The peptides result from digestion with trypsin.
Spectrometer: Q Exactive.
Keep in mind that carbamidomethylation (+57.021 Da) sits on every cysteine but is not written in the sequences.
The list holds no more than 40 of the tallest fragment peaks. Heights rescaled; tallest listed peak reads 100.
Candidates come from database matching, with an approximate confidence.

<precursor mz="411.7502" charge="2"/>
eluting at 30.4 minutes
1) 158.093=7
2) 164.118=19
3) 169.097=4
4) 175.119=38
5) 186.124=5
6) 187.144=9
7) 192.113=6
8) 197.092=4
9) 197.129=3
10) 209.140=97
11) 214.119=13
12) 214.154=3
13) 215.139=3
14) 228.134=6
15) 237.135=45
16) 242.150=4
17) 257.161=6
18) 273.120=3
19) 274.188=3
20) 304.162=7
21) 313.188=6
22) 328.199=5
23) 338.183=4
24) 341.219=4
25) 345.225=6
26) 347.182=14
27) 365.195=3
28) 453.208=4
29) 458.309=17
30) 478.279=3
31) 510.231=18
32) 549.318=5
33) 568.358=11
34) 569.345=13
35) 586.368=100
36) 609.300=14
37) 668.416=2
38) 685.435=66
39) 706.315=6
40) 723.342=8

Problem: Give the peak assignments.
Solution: 158.093 is y1-NH3; 175.119 is y1; 209.140 is a2; 214.154 is internal QL-CO; 228.134 is internal VQ; 237.135 is b2; 242.150 is internal QL; 257.161 is y2-NH3; 274.188 is y2; 313.188 is internal QLA; 328.199 is y3-NH3; 341.219 is internal VQL; 345.225 is y3; 347.182 is b3-H2O; 365.195 is b3; 458.309 is y4; 478.279 is b4; 549.318 is b5; 569.345 is y5-NH3; 586.368 is y5; 668.416 is y6-NH3; 685.435 is y6

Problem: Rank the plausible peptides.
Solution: HVQLAVR, 99%

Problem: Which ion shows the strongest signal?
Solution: Identity of m/z 586.368: y5 - the last 5 residues (QLAVR), charge 1+.

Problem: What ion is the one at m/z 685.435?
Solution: At m/z 685.435: y6, corresponding to the last 6 residues (VQLAVR), charge 1+.

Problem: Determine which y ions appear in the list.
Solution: y1, y2, y3, y4, y5 and y6.

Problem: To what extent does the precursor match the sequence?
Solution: The calculated value is m/z 411.7509, and the resulting error is -1.6 ppm.